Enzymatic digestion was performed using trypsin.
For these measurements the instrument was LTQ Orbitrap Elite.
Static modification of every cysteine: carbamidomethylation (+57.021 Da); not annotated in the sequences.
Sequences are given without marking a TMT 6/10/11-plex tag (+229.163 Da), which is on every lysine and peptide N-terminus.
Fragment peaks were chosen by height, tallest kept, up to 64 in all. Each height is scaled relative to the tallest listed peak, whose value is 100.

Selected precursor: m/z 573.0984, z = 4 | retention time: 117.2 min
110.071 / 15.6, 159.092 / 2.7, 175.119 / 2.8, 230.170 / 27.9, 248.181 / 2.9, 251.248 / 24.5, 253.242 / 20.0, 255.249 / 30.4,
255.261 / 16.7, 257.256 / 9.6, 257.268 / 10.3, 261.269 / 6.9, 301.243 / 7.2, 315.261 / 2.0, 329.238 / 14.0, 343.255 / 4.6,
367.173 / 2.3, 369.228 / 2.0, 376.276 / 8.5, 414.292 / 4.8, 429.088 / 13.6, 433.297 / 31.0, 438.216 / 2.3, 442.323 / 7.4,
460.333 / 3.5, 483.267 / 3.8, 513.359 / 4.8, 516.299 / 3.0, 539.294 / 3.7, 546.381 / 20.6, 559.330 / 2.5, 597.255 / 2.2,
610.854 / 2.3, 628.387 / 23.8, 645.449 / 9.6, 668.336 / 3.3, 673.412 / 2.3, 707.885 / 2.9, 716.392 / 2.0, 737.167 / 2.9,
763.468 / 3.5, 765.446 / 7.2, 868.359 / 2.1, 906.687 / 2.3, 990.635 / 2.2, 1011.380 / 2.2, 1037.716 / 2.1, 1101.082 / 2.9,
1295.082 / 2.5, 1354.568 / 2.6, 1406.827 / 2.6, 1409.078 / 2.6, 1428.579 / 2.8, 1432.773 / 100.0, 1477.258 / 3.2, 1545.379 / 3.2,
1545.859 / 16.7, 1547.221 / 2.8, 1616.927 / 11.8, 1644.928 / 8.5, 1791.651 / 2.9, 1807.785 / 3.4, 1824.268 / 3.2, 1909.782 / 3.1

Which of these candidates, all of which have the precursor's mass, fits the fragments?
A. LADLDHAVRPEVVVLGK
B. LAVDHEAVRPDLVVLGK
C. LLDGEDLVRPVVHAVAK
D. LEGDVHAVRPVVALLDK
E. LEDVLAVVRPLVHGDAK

Answer: B (LAVDHEAVRPDLVVLGK).

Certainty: 0.99
Labelled peaks: 376.276 (y1), 433.297 (y2), 546.381 (y3), 645.449 (y4), 343.255 (b1), 414.292 (b2), 513.359 (b3), 628.387 (b4), 765.446 (b5), 483.267 (b7 2+), 610.854 (b9 2+), 1432.773 (b11), 1545.859 (b12), 1644.928 (b13), 707.885 (b11-H2O 2+), 315.261 (a1), 1616.927 (a13), 110.071 (imm. H), 230.170 (intact tag)